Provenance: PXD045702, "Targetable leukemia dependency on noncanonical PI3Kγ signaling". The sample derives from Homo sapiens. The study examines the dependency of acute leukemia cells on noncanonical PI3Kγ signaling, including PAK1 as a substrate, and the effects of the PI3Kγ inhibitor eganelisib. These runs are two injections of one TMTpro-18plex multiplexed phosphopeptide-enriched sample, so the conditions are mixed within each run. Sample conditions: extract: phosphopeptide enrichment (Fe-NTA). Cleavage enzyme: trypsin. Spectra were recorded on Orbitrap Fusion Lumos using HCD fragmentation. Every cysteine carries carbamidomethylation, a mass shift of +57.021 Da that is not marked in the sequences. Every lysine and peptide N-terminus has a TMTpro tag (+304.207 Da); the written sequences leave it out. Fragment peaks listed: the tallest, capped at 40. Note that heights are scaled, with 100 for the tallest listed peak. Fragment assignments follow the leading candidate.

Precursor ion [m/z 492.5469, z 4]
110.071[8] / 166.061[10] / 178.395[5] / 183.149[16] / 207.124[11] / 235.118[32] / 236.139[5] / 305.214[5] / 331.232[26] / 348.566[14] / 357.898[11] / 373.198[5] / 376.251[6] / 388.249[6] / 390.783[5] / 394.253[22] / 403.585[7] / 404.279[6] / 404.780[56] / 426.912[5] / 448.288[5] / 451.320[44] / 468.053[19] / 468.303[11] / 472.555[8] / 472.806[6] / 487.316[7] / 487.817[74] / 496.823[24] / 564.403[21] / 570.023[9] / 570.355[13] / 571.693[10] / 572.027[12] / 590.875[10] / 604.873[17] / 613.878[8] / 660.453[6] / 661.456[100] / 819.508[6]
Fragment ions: {"451.320": "y1", "564.403": "y2", "661.456": "y3", "331.232": "y3^2", "448.288": "y5^2", "376.251": "b1", "404.780": "b2^2", "487.817": "b4-H3PO4^2", "604.873": "b6-H3PO4^2", "468.053": "parent-H3PO4^4", "207.124": "int PH-CO", "235.118": "int PH", "110.071": "imm(H)", "305.214": "intact tag", "468.303": "parent-H3PO4^4 13C"}
Top hit: AKPS[+79.9663]PHPIK (99%)
Modifications: phosphorylation on S4
Elemental formula: C69[13C]21H151N16[15N]6O23P
Calculated monoisotopic mass: 1966.1587 Da
Source protein: MYND-type zinc finger-containing chromatin reader ZMYND8 (ZMYND8, Q9ULU4)
Position in protein: 679-687
Protein's organism: Homo sapiens
Observed mass: 1966.158 Da